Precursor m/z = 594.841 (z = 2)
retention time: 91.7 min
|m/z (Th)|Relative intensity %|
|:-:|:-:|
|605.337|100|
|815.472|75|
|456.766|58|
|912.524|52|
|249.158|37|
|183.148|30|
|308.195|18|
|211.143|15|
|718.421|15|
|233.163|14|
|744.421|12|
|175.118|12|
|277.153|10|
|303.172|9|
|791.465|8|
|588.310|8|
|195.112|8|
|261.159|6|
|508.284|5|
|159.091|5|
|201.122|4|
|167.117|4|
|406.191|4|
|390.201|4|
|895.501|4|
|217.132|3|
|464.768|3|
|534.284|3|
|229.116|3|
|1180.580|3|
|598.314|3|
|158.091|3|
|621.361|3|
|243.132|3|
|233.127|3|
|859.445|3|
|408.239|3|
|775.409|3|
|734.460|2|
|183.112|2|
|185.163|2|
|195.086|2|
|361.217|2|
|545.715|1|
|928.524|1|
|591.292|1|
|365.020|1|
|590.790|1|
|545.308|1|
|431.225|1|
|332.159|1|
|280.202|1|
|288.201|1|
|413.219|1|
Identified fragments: 605.337: y5 | 815.472: y7 | 456.766: y8(2+) | 912.524: y8 | 249.158: a2 | 183.148: internal-PI-CO | 308.195: internal-PPI | 211.143: internal-PI | 718.421: y6 | 175.118: y1 | 277.153: b2 | 303.172: y5(2+) | 588.310: y5-NH3 | 195.112: internal-PP | 508.284: y4 | 167.117: internal-PP-CO | 895.501: y8-NH3 | 158.091: y1-NH3 | 408.239: y7(2+) | 361.217: y3 | 431.225: internal-PFSV | 332.159: internal-PFS
Likeliest peptide: IYPPIPFSVR, probability 0.99
Molecular formula: C59H89N13O13 | Monoisotopic mass: 1187.6703 Da | Explained intensity: 81% | Backbone bonds with an ion: 7 of 9 | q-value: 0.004 | Observed mass: 1187.667 Da | Order not fixed by the main ion series: I1-Y2, S8-V9

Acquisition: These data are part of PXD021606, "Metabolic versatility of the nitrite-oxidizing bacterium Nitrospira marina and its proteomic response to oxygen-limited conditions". Source organism: Nitrospira marina Nb-295. Conditions of this sample: strain: Nb-295; material: cells. Cleavage enzyme: trypsin. The experiment used Q Exactive as its mass spectrometer.